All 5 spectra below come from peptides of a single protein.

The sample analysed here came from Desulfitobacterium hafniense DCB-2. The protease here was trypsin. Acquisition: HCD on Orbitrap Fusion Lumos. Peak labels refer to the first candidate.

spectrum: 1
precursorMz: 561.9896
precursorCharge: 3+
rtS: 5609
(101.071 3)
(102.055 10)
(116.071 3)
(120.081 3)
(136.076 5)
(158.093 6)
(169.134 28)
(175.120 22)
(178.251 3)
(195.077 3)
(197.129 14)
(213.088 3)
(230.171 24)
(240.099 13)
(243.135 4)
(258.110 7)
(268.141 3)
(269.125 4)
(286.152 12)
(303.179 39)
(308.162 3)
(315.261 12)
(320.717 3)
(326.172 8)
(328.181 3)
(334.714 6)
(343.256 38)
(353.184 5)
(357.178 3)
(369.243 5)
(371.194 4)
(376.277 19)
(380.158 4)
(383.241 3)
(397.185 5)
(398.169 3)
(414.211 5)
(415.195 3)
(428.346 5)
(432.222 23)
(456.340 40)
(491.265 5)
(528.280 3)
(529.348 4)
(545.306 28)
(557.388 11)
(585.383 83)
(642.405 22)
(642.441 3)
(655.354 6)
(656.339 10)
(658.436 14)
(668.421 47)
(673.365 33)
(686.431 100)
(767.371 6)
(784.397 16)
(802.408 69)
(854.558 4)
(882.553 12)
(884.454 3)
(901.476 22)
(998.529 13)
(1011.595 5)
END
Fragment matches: 175.120 y1+, 303.179 y2+, 432.222 y3+, 545.306 y4+, 673.365 y5+, 802.408 y6+, 901.476 y7+, 998.529 y8+, 343.256 b1+, 456.340 b2+, 585.383 b3+, 686.431 b4+, 882.553 b6+, 1011.595 b7+, 158.093 y1-NH3+, 286.152 y2-NH3+, 414.211 y3-H2O+, 415.195 y3-NH3+, 528.280 y4-NH3+, 655.354 y5-H2O+, 656.339 y5-NH3+, 328.181 y5-H2O++, 784.397 y6-H2O+, 884.454 y7-NH3+, 668.421 b4-H2O+, 315.261 a1+, 428.346 a2+, 557.388 a3+, 658.436 a4+, 854.558 a6+, 169.134 internal PV-CO, 197.129 internal PV, 240.099 internal EQ-H2O, 243.135 internal IE, 258.110 internal EQ, 308.162 internal PVE-H2O, 326.172 internal PVE, 353.184 internal EQL-H2O, 357.178 internal VEQ, 371.194 internal EQL, 101.071 Imm-Q, 102.055 Imm-E, 230.171 whole tag
Call: (tmt)-LIETPVEQLEQR (confident, 99%)

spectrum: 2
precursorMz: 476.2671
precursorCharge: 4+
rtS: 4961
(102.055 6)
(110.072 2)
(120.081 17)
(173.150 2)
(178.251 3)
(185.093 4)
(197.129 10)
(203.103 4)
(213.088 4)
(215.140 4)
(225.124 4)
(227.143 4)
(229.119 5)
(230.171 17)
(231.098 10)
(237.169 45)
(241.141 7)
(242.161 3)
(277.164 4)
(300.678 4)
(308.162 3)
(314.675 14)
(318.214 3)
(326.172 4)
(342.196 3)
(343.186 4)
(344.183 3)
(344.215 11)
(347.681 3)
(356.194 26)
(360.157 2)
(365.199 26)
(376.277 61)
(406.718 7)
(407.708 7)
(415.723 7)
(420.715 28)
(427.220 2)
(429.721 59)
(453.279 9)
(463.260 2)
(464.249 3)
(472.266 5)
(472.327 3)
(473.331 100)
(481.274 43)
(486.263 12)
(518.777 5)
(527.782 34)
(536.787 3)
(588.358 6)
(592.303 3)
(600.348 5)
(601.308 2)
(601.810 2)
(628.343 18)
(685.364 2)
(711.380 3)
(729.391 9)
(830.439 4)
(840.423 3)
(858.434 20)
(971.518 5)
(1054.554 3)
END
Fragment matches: 376.277 y1+, 473.331 y2+, 237.169 y2++, 588.358 y3+, 344.215 b1+, 481.274 b2+, 241.141 b2++, 628.343 b3+, 314.675 b3++, 729.391 b4+, 365.199 b4++, 858.434 b5+, 429.721 b5++, 971.518 b6+, 486.263 b6++, 536.787 b7++, 601.308 b8++, 463.260 b2-H2O+, 464.249 b2-NH3+, 356.194 b4-H2O++, 840.423 b5-H2O+, 420.715 b5-H2O++, 1054.554 b7-H2O+, 527.782 b7-H2O++, 592.303 b8-H2O++, 453.279 a2+, 600.348 a3+, 830.439 a5+, 185.093 internal DP-CO, 197.129 internal LT-H2O, 203.103 internal TE-CO, 213.088 internal DP, 215.140 internal LT, 229.119 internal ID, 231.098 internal TE, 326.172 internal IDP, 344.183 internal TEL, 102.055 Imm-E, 110.072 Imm-H, 120.081 Imm-F, 230.171 whole tag, 601.810 b8++ M+1
Call: (tmt)-NHFTELTEIDPK(tmt) (confident, 99%)

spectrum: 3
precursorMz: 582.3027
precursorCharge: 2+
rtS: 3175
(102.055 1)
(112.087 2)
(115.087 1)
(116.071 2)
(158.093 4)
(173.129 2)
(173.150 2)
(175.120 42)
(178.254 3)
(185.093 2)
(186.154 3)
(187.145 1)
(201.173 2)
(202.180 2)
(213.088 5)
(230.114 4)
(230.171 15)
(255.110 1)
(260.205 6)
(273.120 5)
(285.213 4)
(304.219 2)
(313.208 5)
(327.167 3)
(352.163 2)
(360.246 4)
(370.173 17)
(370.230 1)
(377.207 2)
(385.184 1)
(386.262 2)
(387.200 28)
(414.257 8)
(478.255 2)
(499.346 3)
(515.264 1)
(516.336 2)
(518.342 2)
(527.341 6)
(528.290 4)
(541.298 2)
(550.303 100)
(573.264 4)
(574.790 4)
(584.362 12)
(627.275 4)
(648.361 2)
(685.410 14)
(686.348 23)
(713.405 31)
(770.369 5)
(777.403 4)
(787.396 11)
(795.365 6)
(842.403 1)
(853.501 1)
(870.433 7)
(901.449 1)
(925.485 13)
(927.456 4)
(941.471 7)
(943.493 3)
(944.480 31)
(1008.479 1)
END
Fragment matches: 175.120 y1+, 387.200 y3+, 573.264 y5+, 686.348 y6+, 787.396 y7+, 377.207 b1+, 478.255 b2+, 648.361 b4+, 777.403 b5+, 158.093 y1-NH3+, 273.120 y2-NH3+, 370.173 y3-NH3+, 770.369 y7-NH3+, 414.257 b2-CH4SO+, 527.341 b3-CH4SO+, 584.362 b4-CH4SO+, 713.405 b5-CH4SO+, 925.485 b7-CH4SO+, 550.303 prec-CH4SO++, 102.055 Imm-E, 112.087 Imm-R-NH3, 230.171 whole tag
Call: (tmt)-M(ox)TLGEPDR (confident, 99%)

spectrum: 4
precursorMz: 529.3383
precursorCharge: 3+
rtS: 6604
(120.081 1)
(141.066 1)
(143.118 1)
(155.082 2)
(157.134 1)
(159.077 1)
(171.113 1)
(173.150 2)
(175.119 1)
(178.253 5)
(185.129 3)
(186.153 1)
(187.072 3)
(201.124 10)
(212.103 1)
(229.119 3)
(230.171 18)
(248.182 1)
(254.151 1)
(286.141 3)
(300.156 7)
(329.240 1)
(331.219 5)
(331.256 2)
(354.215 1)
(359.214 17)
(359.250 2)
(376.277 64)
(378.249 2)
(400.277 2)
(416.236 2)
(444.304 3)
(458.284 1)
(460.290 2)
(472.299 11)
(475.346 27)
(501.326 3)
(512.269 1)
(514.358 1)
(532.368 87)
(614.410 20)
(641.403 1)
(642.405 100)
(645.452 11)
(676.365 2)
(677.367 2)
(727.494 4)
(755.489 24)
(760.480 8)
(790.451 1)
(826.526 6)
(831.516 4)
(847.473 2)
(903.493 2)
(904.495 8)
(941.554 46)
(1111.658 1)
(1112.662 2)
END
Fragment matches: 376.277 y1+, 475.346 y2+, 532.368 y3+, 645.452 y4+, 760.480 y5+, 831.516 y6+, 359.214 b1+, 472.299 b2+, 642.405 b4+, 755.489 b5+, 826.526 b6+, 941.554 b7+, 1111.658 b9+, 359.250 y1-NH3+, 514.358 y3-H2O+, 331.219 a1+, 444.304 a2+, 501.326 a3+, 614.410 a4+, 727.494 a5+, 143.118 internal IG-CO, 157.134 internal IA-CO, 159.077 internal AD-CO, 171.113 internal IG, 185.129 internal IA, 187.072 internal AD, 201.124 internal DL-CO, 229.119 internal DL, 286.141 internal DLG, 300.156 internal IAD, 230.171 whole tag
Call: (tmt)-EIGLIADLGVK(tmt) (confident, 99%)

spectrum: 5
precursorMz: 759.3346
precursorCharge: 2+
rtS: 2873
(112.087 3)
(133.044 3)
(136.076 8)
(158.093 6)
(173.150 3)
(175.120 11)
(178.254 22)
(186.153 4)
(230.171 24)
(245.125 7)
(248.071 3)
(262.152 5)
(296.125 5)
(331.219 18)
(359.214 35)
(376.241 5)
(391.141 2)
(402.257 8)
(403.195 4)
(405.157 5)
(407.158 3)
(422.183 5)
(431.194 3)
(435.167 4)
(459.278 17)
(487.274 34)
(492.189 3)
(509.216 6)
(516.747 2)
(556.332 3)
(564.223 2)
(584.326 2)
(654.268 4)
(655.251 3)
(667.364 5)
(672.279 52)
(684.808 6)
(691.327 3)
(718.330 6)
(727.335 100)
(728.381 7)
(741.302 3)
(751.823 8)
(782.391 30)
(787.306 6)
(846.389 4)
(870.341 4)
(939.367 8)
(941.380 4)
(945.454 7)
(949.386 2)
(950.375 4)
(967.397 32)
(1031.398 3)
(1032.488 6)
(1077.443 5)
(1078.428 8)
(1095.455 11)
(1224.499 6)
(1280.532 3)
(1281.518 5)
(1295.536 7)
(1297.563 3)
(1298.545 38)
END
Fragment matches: 175.120 y1+, 262.152 y2+, 422.183 y3+, 509.216 y4+, 672.279 y5+, 787.306 y6+, 1031.398 y8+, 359.214 b1+, 487.274 b2+, 584.326 b3+, 846.389 b5+, 158.093 y1-NH3+, 245.125 y2-NH3+, 405.157 y3-NH3+, 492.189 y4-NH3+, 654.268 y5-H2O+, 655.251 y5-NH3+, 870.341 y7-CH4SO+, 967.397 y8-CH4SO+, 1095.455 y9-CH4SO+, 667.364 b4-CH4SO+, 782.391 b5-CH4SO+, 945.454 b6-CH4SO+, 1032.488 b7-CH4SO+, 331.219 a1+, 459.278 a2+, 556.332 a3+, 727.335 prec-CH4SO++, 112.087 Imm-R-NH3, 133.044 Imm-C(cam), 136.076 Imm-Y, 230.171 whole tag
Call: (tmt)-EQPM(ox)DYSC(cam)SR (confident, 99%)

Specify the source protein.
Hydrogenase, Fe-only (Dhaf_2037, B8FRF9).

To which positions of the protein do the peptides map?
EIGLIADLGVK (258-268), MTLGEPDR (410-417), EQPMDYSCSR (517-526), NHFTELTEIDPK (815-826), LIETPVEQLEQR (1132-1143).

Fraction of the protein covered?
The sequence coverage is 53 of 1150 residues, equal to 5%.